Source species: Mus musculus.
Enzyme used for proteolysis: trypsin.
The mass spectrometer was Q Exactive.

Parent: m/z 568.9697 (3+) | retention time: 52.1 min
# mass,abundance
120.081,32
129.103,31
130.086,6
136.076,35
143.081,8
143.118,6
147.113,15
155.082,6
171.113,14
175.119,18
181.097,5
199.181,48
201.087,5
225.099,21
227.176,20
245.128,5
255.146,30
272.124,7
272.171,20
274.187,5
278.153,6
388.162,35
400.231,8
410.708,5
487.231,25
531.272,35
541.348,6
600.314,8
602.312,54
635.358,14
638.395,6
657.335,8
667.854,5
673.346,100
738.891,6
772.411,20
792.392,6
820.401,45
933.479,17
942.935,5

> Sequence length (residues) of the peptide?
15 residues long.

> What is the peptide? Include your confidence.
SHYVLYGLVAAMQPR 0.99

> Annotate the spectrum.
673.346 y6, 602.312 y5, 820.401 b7, 388.162 b3, 531.272 y4, 136.076 imm(Y), 255.146 y2-NH3, 487.231 b4, 225.099 b2, 772.411 y7, 272.171 y2, 175.119 y1, 933.479 b8, 171.113 int(GL), 600.314 b5, 400.231 y3, 143.081 int(AA), 143.118 int(GL-CO), 410.708 b7++

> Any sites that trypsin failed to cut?
None present.